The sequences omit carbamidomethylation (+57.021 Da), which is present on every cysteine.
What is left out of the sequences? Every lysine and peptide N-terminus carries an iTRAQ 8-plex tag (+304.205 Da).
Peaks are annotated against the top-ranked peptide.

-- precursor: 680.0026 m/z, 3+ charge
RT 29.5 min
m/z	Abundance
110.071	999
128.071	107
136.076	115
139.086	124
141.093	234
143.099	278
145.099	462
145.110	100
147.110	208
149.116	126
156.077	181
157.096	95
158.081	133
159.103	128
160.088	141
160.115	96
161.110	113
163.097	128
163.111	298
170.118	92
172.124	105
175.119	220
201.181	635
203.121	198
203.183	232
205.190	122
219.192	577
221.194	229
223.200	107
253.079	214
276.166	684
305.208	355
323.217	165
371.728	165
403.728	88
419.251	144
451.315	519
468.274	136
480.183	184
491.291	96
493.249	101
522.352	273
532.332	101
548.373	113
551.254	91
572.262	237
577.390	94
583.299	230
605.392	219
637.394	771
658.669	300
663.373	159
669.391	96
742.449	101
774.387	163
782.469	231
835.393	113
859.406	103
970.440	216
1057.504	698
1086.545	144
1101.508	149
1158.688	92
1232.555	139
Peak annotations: y1 451.32, y2 522.35, y3 669.39, y4²⁺ 403.73, b1 468.27, b2 583.30, b4 859.41, b7 1101.51, b8 1232.56, y3-CH4SO 605.39, y4-CH4SO 742.45, y4-CH4SO²⁺ 371.73, parent-CH4SO³⁺ 658.67, immonium H 110.07, immonium Y 136.08, tag ion 305.21
Top hit: YDFEGQGMHM[+15.9949]AK
How sure: very high, 99%
Monoisotopic mass: 2036.9909 Da
Mass error: -2.4 ppm
Explained intensity: 28%
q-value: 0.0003
Measured neutral mass: 2036.986 Da
Residues whose order the peaks leave open: F3-E4, G5-G7

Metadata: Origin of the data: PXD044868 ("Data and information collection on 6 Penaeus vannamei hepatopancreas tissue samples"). Biological source: Penaeus vannamei. Sample details: material: hepatopancreas; treatment: white spot syndrome virus infection; time: 12 h post infection. Protease: trypsin. Source instrument: Q Exactive HF.